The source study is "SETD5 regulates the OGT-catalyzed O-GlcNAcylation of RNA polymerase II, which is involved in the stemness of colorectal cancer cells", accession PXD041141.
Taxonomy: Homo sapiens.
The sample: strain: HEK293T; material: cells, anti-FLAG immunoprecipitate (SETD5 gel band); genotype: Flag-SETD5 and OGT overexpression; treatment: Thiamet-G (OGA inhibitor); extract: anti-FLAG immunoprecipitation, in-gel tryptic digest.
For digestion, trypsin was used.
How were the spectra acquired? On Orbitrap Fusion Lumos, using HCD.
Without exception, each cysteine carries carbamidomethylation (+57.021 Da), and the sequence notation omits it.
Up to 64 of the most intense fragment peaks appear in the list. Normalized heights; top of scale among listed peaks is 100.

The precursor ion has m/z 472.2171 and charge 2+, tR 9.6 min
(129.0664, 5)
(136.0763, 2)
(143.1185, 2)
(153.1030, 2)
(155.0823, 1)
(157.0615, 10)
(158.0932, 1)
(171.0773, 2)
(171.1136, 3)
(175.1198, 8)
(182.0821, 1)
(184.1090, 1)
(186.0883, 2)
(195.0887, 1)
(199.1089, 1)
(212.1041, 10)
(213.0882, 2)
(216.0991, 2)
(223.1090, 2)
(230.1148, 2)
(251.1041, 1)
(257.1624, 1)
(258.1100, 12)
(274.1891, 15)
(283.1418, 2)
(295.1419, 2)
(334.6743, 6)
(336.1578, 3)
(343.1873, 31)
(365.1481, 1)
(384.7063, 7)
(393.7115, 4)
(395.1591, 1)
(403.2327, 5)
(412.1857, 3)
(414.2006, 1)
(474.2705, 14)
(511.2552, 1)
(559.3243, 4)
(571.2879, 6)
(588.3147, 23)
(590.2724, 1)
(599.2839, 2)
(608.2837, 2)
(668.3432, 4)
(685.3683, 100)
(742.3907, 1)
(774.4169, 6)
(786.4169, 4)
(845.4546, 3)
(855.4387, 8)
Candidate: no confident match
Precursor neutral mass: 942.420 Da